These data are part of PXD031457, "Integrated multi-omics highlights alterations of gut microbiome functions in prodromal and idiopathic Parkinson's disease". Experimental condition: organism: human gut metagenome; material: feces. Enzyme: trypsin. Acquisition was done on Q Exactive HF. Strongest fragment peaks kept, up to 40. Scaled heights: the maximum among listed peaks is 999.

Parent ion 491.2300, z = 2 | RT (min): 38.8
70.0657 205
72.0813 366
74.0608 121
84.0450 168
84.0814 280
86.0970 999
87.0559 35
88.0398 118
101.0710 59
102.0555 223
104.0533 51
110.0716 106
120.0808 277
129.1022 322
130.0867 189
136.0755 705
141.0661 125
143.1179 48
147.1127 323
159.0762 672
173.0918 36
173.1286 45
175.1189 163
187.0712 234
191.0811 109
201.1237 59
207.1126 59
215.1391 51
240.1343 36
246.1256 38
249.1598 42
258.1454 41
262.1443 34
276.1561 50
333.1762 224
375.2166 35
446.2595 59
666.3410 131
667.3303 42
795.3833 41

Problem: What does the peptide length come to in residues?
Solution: Residue count: 9.

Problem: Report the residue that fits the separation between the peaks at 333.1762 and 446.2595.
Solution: For a gap of 113.0833, the match is leucine or isoleucine (L/I), with residue mass 113.0841.

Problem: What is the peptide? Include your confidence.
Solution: DAEGYLGEK
Confidence in the match: high, 99%

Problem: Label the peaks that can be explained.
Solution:
E-H2O immonium: 84.0450
K-NH3 immonium: 84.0814
L/I immonium: 86.0970
a1: 88.0398
E immonium: 102.0555
y1-H2O: 129.1022
y1-NH3: 130.0867
Y immonium: 136.0755
y1: 147.1127
a2: 159.0762
b2: 187.0712
y2-H2O: 258.1454
y2: 276.1561
y3: 333.1762
y4: 446.2595
y6: 666.3410
y7: 795.3833

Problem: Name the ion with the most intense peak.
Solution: m/z 86.0970 corresponds to L/I immonium, i.e. the immonium ion of leucine or isoleucine.

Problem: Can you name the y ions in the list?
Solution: y1, y2, y3, y4, y6 and y7.